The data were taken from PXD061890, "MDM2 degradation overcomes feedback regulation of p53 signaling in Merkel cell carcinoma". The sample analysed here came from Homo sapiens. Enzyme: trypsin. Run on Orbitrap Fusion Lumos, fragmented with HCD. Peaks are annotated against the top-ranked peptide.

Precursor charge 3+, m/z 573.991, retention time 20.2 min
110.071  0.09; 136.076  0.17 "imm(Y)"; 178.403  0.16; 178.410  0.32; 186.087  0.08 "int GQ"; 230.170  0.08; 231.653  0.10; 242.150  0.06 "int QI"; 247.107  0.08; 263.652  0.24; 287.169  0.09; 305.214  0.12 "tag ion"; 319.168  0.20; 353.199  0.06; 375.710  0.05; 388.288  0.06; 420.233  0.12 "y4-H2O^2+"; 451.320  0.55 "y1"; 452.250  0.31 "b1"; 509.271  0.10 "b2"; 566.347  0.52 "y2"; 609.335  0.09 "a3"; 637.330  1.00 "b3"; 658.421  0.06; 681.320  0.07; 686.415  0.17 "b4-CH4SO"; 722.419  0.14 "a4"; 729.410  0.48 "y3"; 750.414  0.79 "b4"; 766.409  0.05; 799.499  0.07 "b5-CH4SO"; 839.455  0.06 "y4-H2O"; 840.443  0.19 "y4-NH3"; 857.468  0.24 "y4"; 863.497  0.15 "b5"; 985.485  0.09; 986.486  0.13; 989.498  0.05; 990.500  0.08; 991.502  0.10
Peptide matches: {"[TMTpro]-M[Oxidation]GQIIQYDK[TMTpro]": "secure, 99%"}
PTMs: a TMTpro tag on the N-terminus, oxidation on M1 and a TMTpro tag on K9; Theoretical neutral mass: 1718.9522 Da; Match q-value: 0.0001; Species: Homo sapiens; Measured neutral mass: 1718.951 Da